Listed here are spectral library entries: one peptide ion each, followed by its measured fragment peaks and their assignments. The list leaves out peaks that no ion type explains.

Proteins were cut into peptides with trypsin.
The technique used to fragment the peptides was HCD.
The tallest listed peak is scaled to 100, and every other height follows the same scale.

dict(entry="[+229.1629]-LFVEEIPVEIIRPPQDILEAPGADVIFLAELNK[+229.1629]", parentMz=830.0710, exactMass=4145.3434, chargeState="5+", mz=[120.080,169.132,197.127,211.143,230.169,326.169,341.143,343.252,376.273,440.212,490.316,553.295,589.387,603.399,718.428,732.438,803.475,819.476,834.493,847.468,916.561,960.553,1053.091,1063.628,1109.628,1230.694,1266.212,1500.840], intensity=[71,19,15,13,42,13,60,13,68,17,65,11,20,26,41,26,41,12,21,100,13,48,43,24,11,18,16,17], ann=["imm(F)","internal-PV-CO","internal-PV","internal-IP","intact tag","internal-PVE","internal-PQD","b1","y1","internal-PGADV","b2","internal-PGADVI","b3","y3","b4","y4","y5","a5","b12^2","b5","y6","b6","b16^2","y7","b17^2","b19^2","b20^2","y12-H2O"])
Confidence in the match: 99%

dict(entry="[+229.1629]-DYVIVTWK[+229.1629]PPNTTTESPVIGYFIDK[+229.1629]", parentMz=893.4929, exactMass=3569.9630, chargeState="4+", mz=[120.080,136.075,169.132,197.127,230.169,345.195,376.273,491.299,508.256,604.382,607.324,720.407,732.431,751.449,819.476,902.511,914.510,920.522,971.532,1084.615,1102.596,1137.107,1137.608,1146.112,1463.855], intensity=[45,29,33,19,76,8,42,40,9,33,27,30,100,32,20,7,12,13,31,10,8,7,16,10,12], ann=["imm(F)","imm(Y)","internal-PV-CO","internal-PV","intact tag","b1","y1","y2","b2","y3","b3","b4","b8^2","y4","b5","b6-H2O","y5","b6","y6","y7","b15^2","b16-H2O^2","b16-NH3^2","b16^2","b8"])
Confidence in the match: 99%